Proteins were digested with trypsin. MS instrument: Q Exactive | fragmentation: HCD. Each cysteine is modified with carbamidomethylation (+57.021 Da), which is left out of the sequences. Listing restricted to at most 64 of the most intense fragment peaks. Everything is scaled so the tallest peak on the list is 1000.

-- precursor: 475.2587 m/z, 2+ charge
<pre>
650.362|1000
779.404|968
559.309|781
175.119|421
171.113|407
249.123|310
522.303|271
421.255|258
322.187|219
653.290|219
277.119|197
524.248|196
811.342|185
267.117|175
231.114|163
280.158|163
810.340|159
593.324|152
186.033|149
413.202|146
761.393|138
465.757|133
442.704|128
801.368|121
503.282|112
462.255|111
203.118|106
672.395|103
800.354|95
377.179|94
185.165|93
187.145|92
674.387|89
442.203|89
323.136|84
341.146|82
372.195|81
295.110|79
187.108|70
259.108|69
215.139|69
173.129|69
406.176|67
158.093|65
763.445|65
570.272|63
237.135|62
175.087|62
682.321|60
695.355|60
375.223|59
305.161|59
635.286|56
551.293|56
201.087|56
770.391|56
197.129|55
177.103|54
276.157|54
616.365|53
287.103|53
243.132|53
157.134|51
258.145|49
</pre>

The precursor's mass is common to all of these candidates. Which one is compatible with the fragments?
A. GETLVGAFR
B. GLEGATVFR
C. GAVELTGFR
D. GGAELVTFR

Option B.

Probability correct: 99%
Peak assignments: 158.093 (y1-NH3), 171.113 (b2), 175.119 (y1), 305.161 (y2-NH3), 322.187 (y2), 421.255 (y3), 522.303 (y4), 650.362 (y6), 761.393 (y7-H2O), 779.404 (y7)
Probable second peptide in the scan: EFIPSVEK (2+), giving 276.157 (y2), 277.119 (b2), 375.223 (y3), 462.255 (y4), 559.309 (y5), 672.395 (y6)